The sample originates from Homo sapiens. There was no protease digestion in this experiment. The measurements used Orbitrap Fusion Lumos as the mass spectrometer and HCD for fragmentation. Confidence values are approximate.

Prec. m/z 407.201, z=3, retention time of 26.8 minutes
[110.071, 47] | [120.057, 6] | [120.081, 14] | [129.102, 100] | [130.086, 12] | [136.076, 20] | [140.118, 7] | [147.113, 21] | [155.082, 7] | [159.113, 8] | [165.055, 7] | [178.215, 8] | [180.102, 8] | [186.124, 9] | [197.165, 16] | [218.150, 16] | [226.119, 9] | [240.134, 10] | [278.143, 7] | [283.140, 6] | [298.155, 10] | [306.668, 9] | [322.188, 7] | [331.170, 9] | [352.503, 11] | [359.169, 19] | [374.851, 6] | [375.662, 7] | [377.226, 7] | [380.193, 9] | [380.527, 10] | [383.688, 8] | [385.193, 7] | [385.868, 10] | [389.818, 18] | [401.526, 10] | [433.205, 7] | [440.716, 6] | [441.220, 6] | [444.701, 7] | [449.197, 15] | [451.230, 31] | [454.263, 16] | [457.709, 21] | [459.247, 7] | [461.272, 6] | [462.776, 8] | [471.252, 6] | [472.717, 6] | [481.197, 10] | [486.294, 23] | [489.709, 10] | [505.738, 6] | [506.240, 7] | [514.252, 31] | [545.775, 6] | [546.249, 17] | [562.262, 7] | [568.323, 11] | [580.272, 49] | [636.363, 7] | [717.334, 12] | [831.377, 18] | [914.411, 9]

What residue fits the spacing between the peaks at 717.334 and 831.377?
Gap 114.043: asparagine (N), residue mass 114.043.

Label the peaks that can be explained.
- Imm-H, 110.071
- Imm-F, 120.081
- y3++, 226.119
- y2, 322.188
- y5++, 359.169
- prec-CH4SO+++, 385.868
- prec-NH3+++, 401.526
- y3, 451.230
- y7-CH4SO++, 457.709
- y7-NH3++, 481.197
- y7++, 489.709
- y8-CH4SO++, 514.252
- y8++, 546.249
- y4-H2O, 562.262
- y4, 580.272
- y5, 717.334
- y6, 831.377
- y7-CH4SO, 914.411

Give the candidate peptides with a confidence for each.
KIM[Oxidation]NHEERF
ID confidence: very high, 99%
Close rivals: none

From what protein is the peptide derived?
Serine/threonine-protein kinase MRCK beta (CDC42BPB, Q9Y5S2), residues 292 to 300.

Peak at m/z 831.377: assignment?
Identity of m/z 831.377: y6 - the last 6 residues (NHEERF), charge 1+.

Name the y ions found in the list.
y2, y3, y4, y5, y6, y7 and y8.